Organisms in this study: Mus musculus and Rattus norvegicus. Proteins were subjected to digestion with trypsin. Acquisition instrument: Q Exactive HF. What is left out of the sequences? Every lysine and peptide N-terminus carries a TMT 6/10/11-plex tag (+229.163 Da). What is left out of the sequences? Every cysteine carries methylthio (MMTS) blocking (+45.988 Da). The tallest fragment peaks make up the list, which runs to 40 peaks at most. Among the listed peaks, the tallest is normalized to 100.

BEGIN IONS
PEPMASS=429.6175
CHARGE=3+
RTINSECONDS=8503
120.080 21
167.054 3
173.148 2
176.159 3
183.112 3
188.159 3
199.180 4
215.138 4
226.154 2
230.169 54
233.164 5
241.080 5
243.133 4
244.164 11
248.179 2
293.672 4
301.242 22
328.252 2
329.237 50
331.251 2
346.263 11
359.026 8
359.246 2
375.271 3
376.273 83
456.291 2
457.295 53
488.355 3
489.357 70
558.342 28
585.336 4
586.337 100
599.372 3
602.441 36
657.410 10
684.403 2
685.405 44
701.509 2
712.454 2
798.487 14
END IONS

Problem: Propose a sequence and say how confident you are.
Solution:
1) VQEVLLK - 0.99

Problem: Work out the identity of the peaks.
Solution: tag ion (230.17) | a1+ (301.24) | b1+ (329.24) | y1-NH3+ (359.25) | y1+ (376.27) | b2+ (457.30) | y2+ (489.36) | a3+ (558.34) | b3+ (586.34) | y3+ (602.44) | a4+ (657.41) | b4+ (685.41) | y4+ (701.51) | b5+ (798.49)

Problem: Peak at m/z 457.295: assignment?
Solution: At m/z 457.295 the ion is b2+, which denotes the first 2 residues (VQ), charge 1+.